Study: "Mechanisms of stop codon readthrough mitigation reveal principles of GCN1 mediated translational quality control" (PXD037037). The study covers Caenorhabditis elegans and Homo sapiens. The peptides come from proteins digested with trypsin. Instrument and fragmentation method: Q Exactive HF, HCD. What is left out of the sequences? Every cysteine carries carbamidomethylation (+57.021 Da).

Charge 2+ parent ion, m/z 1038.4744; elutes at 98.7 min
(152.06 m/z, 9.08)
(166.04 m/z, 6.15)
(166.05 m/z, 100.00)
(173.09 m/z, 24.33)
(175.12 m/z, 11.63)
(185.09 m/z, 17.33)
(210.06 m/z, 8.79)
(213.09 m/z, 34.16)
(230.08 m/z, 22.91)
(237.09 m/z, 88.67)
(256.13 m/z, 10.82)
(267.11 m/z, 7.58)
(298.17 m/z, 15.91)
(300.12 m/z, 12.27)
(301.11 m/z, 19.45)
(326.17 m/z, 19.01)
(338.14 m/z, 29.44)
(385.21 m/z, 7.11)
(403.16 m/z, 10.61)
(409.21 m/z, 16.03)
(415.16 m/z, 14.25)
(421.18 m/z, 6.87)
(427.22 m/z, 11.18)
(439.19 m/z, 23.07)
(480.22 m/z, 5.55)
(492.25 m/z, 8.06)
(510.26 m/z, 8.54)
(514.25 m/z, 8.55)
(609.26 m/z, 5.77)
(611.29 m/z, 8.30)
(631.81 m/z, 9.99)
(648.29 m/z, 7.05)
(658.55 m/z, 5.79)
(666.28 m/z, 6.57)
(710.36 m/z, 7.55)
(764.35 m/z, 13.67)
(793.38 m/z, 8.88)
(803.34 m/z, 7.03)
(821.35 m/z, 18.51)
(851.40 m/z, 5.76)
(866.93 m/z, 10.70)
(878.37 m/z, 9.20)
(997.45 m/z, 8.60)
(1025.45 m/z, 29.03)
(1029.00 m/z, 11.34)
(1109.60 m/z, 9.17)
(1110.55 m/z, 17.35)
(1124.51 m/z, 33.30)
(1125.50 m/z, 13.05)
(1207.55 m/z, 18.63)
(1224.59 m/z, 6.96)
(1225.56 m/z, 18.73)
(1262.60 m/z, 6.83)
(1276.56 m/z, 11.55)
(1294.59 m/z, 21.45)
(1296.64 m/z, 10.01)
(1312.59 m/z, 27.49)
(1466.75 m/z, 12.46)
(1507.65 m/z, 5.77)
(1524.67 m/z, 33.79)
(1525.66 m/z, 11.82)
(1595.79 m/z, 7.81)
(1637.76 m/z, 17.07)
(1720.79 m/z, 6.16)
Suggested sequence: NDANPATHGFVTSPDITTAM(ox)
Probability correct: 0.99
Next best: none in contention
Modified residues: oxidation on M20; Elemental formula: C87H134N24O33S; Theoretical neutral mass: 2074.9266 Da; Intensity explained: 71%; Bond coverage: 14 of 19; Protein's organism: Caenorhabditis elegans; Precursor neutral mass: 2074.934 Da; Residues the ladder does not order: N1-D2, P5-H8, P14-D15
Marked peaks:
166.05,y1
237.09,y2
338.14,y3
439.19,y4
764.35,y7
230.08,b2
301.11,b3
415.16,b4
821.35,b8
878.37,b9
1025.45,b10
1124.51,b11
1225.56,b12
1312.59,b13
1524.67,b15
1637.76,b16
173.09,y2-CH4SO
421.18,y4-H2O
666.28,b7-H2O
803.34,b8-H2O
1207.55,b12-H2O
1294.59,b13-H2O
648.29,b13-NH3^2
1507.65,b15-NH3
1720.79,b17-H2O
997.45,a10
185.09,int SP
213.09,int PD
300.12,int SPD
326.17,int PDI
385.21,int VTSP
427.22,int PDIT
611.29,int PATHGF